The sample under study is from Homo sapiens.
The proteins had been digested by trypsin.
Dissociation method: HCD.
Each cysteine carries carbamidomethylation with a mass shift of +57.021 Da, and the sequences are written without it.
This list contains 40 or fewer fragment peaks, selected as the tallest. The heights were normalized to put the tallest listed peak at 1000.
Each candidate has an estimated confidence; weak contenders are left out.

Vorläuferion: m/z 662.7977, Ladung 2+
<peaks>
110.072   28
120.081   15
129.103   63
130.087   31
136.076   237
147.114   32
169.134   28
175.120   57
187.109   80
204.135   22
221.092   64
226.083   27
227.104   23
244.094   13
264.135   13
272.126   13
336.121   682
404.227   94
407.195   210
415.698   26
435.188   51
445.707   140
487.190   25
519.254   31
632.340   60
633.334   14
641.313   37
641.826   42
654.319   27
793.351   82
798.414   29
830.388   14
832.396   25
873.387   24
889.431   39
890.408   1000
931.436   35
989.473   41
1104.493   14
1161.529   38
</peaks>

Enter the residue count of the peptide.
11 amino acid residues.

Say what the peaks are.
- 175.12: y1+
- 793.35: y6+
- 890.41: y7+
- 445.71: y7++
- 989.47: y8+
- 1104.49: y9+
- 1161.53: y10+
- 221.09: b2+
- 336.12: b3+
- 435.19: b4+
- 873.39: y7-NH3+
- 407.20: a4+
- 272.13: internal-GDV
- 136.08: imm(Y)

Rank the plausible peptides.
YGDVPCLDQ(deam)TR
Probability correct: 0.99

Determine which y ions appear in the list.
y1, y6, y7, y8, y9 and y10.

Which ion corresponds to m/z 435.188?
m/z 435.188 is b4+: the first 4 residues (YGDV), charge 1+.